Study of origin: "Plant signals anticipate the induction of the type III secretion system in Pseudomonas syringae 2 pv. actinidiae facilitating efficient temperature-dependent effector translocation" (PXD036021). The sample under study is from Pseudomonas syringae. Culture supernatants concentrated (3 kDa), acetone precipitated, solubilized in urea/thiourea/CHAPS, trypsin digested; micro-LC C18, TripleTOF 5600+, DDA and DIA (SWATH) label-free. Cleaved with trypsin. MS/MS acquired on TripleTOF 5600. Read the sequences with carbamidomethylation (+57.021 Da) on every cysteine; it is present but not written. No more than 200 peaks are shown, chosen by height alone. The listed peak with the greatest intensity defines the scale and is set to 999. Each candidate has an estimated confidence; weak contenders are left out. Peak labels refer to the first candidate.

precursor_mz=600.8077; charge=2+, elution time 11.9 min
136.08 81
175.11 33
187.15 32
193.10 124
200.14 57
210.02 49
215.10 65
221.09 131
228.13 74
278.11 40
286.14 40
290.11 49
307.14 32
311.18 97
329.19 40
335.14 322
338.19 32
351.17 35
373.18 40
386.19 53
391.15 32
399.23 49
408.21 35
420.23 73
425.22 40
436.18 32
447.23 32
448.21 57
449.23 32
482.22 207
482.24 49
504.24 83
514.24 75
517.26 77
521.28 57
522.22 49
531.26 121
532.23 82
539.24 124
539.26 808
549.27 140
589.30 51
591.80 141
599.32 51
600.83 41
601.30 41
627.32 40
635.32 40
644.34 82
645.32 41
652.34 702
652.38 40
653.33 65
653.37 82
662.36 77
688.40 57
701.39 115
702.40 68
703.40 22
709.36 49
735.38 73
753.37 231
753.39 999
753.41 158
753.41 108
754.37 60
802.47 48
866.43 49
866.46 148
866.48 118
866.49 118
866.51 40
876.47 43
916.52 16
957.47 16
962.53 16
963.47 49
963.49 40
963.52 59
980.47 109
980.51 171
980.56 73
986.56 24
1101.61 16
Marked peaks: {"338.19": "y2", "425.22": "y3", "482.24": "y4", "539.26": "y5", "652.34": "y6", "753.39": "y7", "866.48": "y8", "980.51": "y9", "221.09": "b2", "335.14": "b3", "448.21": "b4", "549.27": "b5", "662.36": "b6", "522.22": "y5-NH3", "635.32": "y6-NH3", "735.38": "y7-H2O", "963.49": "y9-NH3", "531.26": "b5-H2O", "532.23": "b5-NH3", "644.34": "b6-H2O", "645.32": "b6-NH3", "193.10": "a2", "307.14": "a3", "420.23": "a4", "591.80": "precursor-H2O++", "278.11": "int. YN", "136.08": "immonium Y"}
Candidate peptides:
- GYNLTIGGSYR (prob. 0.50)
- GYNLTLGGSYR (prob. 0.50)
These differ only by I and L, which have the same mass.